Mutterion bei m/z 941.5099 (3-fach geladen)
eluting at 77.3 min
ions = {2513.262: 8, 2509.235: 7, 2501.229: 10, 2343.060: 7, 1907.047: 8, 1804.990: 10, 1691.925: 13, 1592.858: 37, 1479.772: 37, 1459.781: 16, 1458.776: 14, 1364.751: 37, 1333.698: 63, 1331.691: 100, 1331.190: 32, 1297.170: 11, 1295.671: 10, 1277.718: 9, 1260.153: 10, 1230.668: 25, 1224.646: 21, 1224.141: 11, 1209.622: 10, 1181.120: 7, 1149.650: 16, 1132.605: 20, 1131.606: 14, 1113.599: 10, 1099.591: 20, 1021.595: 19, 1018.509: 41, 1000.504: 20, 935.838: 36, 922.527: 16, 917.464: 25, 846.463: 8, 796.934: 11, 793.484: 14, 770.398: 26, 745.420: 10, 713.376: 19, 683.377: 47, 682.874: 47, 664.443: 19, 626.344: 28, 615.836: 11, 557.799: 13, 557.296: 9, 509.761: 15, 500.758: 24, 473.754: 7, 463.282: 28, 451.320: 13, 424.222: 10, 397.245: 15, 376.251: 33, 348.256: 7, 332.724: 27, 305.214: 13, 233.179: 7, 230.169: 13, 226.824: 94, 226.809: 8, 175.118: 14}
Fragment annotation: 175.118 (y1) | 664.443 (y3) | 332.724 (y3^2+) | 793.484 (y4) | 397.245 (y4^2+) | 922.527 (y5) | 1021.595 (y6) | 1149.650 (y7) | 1277.718 (y8) | 1364.751 (y9) | 682.874 (y9^2+) | 1479.772 (y10) | 1592.858 (y11) | 796.934 (y11^2+) | 1691.925 (y12) | 846.463 (y12^2+) | 1804.990 (y13) | 1224.141 (y19^2+) | 376.251 (b1) | 463.282 (b2) | 626.344 (b3) | 713.376 (b4) | 770.398 (b5) | 917.464 (b6) | 1018.509 (b7) | 1131.606 (b8) | 1230.668 (b9) | 1458.776 (b11) | 1000.504 (b7-H2O) | 1113.599 (b8-H2O) | 348.256 (a1) | 935.838 (prec-NH3^3+) | 305.214 (tag ion) | 683.377 (y9^2+ isotope) | 1224.646 (y19^2+ isotope) | 1459.781 (b11 isotope)
Rank 1: (+304.21)-ASYSGFTLVLDSQQVEEGK(+304.21)R
Confidence: 0.99
Alternatives: n/a
Modified residues: a TMTpro tag on the N-terminus and a TMTpro tag on K19 | Elemental formula: C112[13C]14H202N28[15N]4O40 | Calculated mass: 2821.5107 Da | Mass error: -1.0 ppm | Intensity explained: 58% | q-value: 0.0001 | Measured neutral mass: 2821.508 Da | Residues whose order the peaks leave open: G18-K19

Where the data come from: Digestion enzyme: trypsin. Spectra were acquired on Orbitrap Fusion Lumos.